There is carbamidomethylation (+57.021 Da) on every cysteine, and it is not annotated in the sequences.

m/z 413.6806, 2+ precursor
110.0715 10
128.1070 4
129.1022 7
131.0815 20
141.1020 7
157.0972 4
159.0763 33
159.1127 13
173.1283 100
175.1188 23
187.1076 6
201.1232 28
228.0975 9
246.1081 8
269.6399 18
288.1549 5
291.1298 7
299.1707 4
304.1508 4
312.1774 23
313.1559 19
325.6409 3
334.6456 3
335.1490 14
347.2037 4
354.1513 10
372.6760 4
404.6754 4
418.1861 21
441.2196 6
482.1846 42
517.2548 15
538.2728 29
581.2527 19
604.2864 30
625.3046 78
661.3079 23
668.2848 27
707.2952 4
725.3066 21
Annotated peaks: 175.1188 = y1 +R, 335.1490 = y2 +C, 482.1846 = y3 +M[Oxidation], 581.2527 = y4 +V, 291.1298 = y4++, 668.2848 = y5 +S, 334.6456 = y5++, 725.3066 = y6 +G, 159.0763 = b2 +TG, 246.1081 = b3 +S, 418.1861 = y3-CH4SO, 517.2548 = y4-CH4SO, 604.2864 = y5-CH4SO, 325.6409 = y5-H2O++, 661.3079 = y6-CH4SO, 707.2952 = y6-H2O, 354.1513 = y6-H2O++, 228.0975 = b3-H2O, 131.0815 = a2, 404.6754 = precursor-H2O++
Assignment: TGSVM[Oxidation]CR [0.99]
Formula: C30H55N11O12S2
Calculated mass: 825.3473 Da
Error: -0.8 ppm
Explained intensity: 48%
Backbone bonds with an ion: 6 of 6
Protein match: Small ribosomal subunit protein uS5 (rps2, Q9C1U8)
Organism: Phaffia rhodozyma

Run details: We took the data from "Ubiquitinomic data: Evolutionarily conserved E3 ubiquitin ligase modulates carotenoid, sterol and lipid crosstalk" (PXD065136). Sample species: Phaffia rhodozyma. Proteins were proteolysed with trypsin. The fragmentation method was HCD, and the measurements were made on Q Exactive HF-X.